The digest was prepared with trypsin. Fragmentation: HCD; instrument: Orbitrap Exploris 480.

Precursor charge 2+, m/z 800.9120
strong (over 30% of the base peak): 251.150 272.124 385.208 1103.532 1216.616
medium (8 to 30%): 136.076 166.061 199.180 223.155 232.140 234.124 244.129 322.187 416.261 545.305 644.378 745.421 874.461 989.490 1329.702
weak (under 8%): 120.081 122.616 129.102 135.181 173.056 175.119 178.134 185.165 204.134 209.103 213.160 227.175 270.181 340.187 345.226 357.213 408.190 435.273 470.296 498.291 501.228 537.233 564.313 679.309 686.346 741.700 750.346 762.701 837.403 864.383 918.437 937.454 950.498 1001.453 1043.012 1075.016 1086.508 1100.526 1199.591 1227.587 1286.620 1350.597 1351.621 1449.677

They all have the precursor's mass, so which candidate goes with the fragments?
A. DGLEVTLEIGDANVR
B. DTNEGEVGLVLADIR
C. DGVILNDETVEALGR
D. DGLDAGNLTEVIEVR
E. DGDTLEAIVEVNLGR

DGVILNDETVEALGR, listed as C. Matched b and y ions per candidate: 2 for A, 1 for B, 16 for C, 2 for D and 4 for E.

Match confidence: 0.99
Matched peaks:
ion	m/z
y1	175.12
y2	232.14
y3	345.23
y4	416.26
y5	545.31
y6	644.38
y7	745.42
y8	874.46
y9	989.49
y10	1103.53
y11	1216.62
y12	1329.70
b2	173.06
b3	272.12
b4	385.21
b5	498.29
y10-NH3	1086.51
y11-NH3	1199.59
a3	244.13
a4	357.21
a5	470.30
VI-CO internal	185.17
IL-CO internal	199.18
VI internal	213.16
IL internal	227.18
GVI internal	270.18
Probably mixed in: LHALEGDTIVSYVHNAAAEGM[Oxidation]GK, charge 3, m/z 800.39; its peaks: y2 204.13, b2 251.15, b3 322.19, y4 408.19, b4 435.27, y5 537.23, b5 564.31, y7 679.31, y8 750.35, y9 864.38, b9 950.50, y10 1001.45, y14 1449.68